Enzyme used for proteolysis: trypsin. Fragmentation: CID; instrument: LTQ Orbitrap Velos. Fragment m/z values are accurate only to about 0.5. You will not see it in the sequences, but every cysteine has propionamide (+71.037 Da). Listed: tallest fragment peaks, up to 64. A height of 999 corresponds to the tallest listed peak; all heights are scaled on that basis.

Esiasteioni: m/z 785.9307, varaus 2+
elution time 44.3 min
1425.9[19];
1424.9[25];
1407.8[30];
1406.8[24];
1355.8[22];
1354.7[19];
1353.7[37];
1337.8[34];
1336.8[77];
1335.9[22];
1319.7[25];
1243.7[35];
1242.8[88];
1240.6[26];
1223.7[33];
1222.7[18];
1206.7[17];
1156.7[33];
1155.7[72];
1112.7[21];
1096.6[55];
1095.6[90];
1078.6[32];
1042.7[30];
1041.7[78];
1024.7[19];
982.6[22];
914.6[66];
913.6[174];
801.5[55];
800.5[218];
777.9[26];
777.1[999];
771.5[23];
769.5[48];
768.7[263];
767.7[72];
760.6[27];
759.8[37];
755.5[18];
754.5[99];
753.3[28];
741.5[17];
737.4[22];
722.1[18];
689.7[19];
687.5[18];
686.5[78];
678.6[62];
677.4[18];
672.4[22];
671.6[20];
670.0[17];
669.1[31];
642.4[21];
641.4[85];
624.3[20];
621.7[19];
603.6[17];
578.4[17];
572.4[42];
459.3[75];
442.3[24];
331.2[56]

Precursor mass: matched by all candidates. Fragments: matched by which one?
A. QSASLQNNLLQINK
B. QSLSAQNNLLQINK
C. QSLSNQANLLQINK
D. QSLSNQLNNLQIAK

Choice D, QSLSNQLNNLQIAK. Per candidate, the matched b and y ions number 5 for A, 8 for B, 10 for C and 19 for D.

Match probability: 0.99
Marked peaks:
m/z 331.2: y3
m/z 442.3: y4-NH3
m/z 459.3: y4
m/z 572.4: y5
m/z 641.4: b6-NH3
m/z 642.4: b6-NH3 M+1
m/z 678.6: y12++
m/z 686.5: y6
m/z 687.5: y6 M+1
m/z 754.5: b7-NH3
m/z 755.5: b7-NH3 M+1
m/z 771.5: b7
m/z 777.1: parent-H2O++
m/z 800.5: y7
m/z 801.5: y7 M+1
m/z 913.6: y8
m/z 914.6: y8 M+1
m/z 982.6: b9-NH3
m/z 1041.7: y9
m/z 1042.7: y9 M+1
m/z 1095.6: b10-NH3
m/z 1096.6: b10-NH3 M+1
m/z 1112.7: b10
m/z 1155.7: y10
m/z 1156.7: y10 M+1
m/z 1222.7: b11-H2O
m/z 1223.7: b11-NH3
m/z 1240.6: b11
m/z 1242.8: y11
m/z 1243.7: y11 M+1
m/z 1335.9: b12-H2O
m/z 1336.8: b12-NH3
m/z 1353.7: b12
m/z 1354.7: b12 M+1
m/z 1355.8: y12
m/z 1406.8: b13-H2O
m/z 1407.8: b13-NH3